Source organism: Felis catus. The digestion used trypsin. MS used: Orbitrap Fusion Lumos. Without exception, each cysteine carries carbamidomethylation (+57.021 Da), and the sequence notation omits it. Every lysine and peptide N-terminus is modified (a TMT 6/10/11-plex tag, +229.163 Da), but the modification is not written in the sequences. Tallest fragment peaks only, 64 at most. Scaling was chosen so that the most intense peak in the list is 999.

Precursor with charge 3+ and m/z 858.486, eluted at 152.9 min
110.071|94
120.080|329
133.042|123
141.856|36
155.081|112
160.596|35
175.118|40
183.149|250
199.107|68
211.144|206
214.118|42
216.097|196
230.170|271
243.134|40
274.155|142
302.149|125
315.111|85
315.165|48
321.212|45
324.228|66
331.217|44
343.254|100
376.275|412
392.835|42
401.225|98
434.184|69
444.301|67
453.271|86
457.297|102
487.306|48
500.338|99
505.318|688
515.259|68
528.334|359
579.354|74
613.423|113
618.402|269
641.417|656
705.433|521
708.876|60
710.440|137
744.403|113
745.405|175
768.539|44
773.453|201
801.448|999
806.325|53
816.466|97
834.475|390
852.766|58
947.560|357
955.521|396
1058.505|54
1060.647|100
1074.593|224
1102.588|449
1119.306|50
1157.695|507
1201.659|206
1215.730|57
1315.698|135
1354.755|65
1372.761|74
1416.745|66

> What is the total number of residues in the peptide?
19 amino acid residues.

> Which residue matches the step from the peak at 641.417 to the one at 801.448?
With a residue mass of 160.031, cysteine (C) with carbamidomethylation matches the gap of 160.031.

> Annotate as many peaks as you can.
- y1, 376.275
- y2, 505.318
- y3, 618.402
- y4, 705.433
- y5, 834.475
- y6, 947.560
- y7, 1060.647
- y8, 1157.695
- y8^2, 579.354
- y18^3, 744.403
- b1, 343.254
- b2, 457.297
- b3, 528.334
- b4, 641.417
- b5, 801.448
- b7, 955.521
- b8, 1102.588
- b9, 1201.659
- b10, 1315.698
- b11, 1416.745
- y2-18, 487.306
- y5-18, 816.466
- a3, 500.338
- a4, 613.423
- a5, 773.453
- a8, 1074.593
- int. PG, 155.081
- int. PI-28, 183.149
- int. TP, 199.107
- int. PI, 211.144
- int. VN, 214.118
- int. NT, 216.097
- int. LE, 243.134
- int. PGF, 302.149
- int. CPG, 315.111
- int. VNT, 315.165
- int. PIL, 324.228
- int. PILE, 453.271
- int. PGFVN, 515.259
- imm. F, 120.080
- imm. C(cam), 133.042
- whole tag, 230.170

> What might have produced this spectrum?
LNAICPGFVNTPILESIEK
Estimated confidence: near certain